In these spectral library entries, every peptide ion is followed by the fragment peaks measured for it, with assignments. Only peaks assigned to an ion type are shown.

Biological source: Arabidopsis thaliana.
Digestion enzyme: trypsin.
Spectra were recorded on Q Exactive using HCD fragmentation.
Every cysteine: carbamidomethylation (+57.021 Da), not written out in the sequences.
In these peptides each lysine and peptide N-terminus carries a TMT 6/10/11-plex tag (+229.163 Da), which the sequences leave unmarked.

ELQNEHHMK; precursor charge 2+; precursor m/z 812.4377
110.070	151	H immonium
230.170	634	cleaved tag
331.216	172	a1
359.212	541	b1
376.275	638	y1
444.301	61	a2
472.296	293	b2
507.316	854	y2
559.279	102	b7^2
572.360	64	a3
600.356	429	b3
633.331	169	y8^2
644.374	999	y3
686.407	79	a4
714.395	339	b4
781.438	458	y4
803.931	720	precursor-NH3^2
815.446	215	a5
843.442	925	b5
892.463	65	y5-H2O
910.478	176	y5
952.501	296	a6
980.498	764	b6
1007.491	59	y6-NH3
1024.522	238	y6
1089.566	233	a7
1117.558	419	b7
1135.549	130	y7-NH3
1152.576	162	y7
1248.596	259	b8
1265.654	223	y8
Confidence: 0.99

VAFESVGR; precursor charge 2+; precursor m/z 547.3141
120.079	88	F immonium
158.092	197	y1-NH3
175.119	500	y1
215.111	176	y2-NH3
230.170	999	cleaved tag
301.243	254	a1
329.237	278	b1
400.271	154	b2
418.238	266	y4
538.302	104	precursor-H2O^2
676.385	284	b4
694.342	94	y6
745.398	153	b5-H2O
763.418	470	b5
765.389	519	y7
862.475	139	b6
919.492	197	b7
Confidence: 0.98

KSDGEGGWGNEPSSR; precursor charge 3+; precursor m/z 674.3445
175.119	438	y1
230.170	646	cleaved tag
395.247	999	b3^2
429.206	162	y4-NH3
446.236	647	y4
545.295	264	b7^2
666.840	220	b9^2
668.335	530	precursor-H2O^3
723.870	173	b10^2
746.333	323	y7
788.394	732	b11^2
1046.453	306	y10
1232.530	445	y12
1434.573	167	y14
Confidence: 0.90

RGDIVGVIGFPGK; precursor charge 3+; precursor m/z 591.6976
120.081	57	F immonium
171.113	16	int(IG)
230.170	96	cleaved tag
265.678	367	y3^2
279.663	189	b3^2
336.206	27	b4^2
339.212	27	y4^2
376.275	166	y1
385.740	32	b5^2
414.250	273	b6^2
433.297	290	y2
463.784	319	b7^2
520.326	138	b8^2
530.349	999	y3
541.289	23	b3-NH3
548.837	292	b9^2
558.318	63	b3
622.372	38	b10^2
654.374	22	b4-NH3
671.401	23	b4
677.418	89	y4
734.439	290	y5
753.445	16	b5-NH3
770.474	27	b5
799.500	13	a6
810.469	62	b6-NH3
827.494	248	b6
847.526	74	y6
898.565	180	a7
909.535	33	b7-NH3
926.562	254	b7
1003.617	16	y8
1011.657	47	a8
1039.644	25	b8
1068.671	31	a9
1079.637	18	b9-NH3
1096.665	197	b9
1215.740	105	a10
1243.737	46	b10
Confidence: 0.99

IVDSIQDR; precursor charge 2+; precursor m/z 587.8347
158.092	127	y1-NH3
175.119	952	y1
230.170	803	cleaved tag
273.119	110	y2-NH3
290.145	52	y2
315.259	248	a1
343.254	337	b1
401.178	99	y3-NH3
418.204	47	y3
442.320	131	b2
531.284	41	y4
557.349	750	b3
600.312	45	y5-H2O
618.320	999	y5
626.370	67	b4-H2O
644.382	592	b4
716.318	43	y6-NH3
729.473	117	a5
733.346	217	y6
739.456	83	b5-H2O
757.466	321	b5
832.415	505	y7
885.521	133	b6
1000.544	458	b7
Confidence: 0.99